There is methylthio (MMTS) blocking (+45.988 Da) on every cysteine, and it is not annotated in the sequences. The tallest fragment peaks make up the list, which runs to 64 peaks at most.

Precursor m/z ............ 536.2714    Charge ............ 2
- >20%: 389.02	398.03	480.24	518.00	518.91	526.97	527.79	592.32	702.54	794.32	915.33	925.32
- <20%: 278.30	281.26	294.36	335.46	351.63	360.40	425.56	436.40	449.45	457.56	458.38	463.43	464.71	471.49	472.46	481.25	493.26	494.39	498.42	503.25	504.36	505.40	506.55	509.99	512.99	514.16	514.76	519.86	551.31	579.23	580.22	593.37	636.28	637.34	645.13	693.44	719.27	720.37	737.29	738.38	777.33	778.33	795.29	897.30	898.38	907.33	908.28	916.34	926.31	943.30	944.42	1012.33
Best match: RHGEVGTGMK (almost certain)
Formula: C43H74N16O14S; Calculated monoisotopic mass: 1070.5291 Da; Mass error: -0.8 ppm; Backbone bonds with an ion: 8 of 9; Order not fixed by the main ion series: G3-E4
Peak identities: y2 (278.30), y4 (436.40), y9++ (458.38), b9++ or b4-NH3 (463.43), b4 (480.24), b4 M+1 (481.25), y5 (493.26), y5 M+1 (494.39), p-H2O++ (526.97), a5 (551.31), b5 (579.23), b5 M+1 (580.22), y6 (592.32), y6 M+1 (593.37), b6 (636.28), b6 M+1 (637.34), b7-H2O (719.27), b7 (737.29), b7 M+1 (738.38), b8-NH3 (777.33), y8 (778.33), b8 (794.32), b8 M+1 (795.29), y9-H2O or a9 (897.30), b9-H2O (907.33), b9-NH3 (908.28), y9 (915.33), y9 M+1 (916.34), b9 (925.32), b9 M+1 (926.31)

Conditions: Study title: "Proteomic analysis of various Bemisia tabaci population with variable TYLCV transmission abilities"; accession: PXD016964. The sample comes from Bemisia tabaci. The sample: material: whole adult insects; medium: cotton seedlings. Digestion protease: trypsin. Instrument = LTQ Orbitrap Velos. Fragment m/z values are accurate only to about 0.5.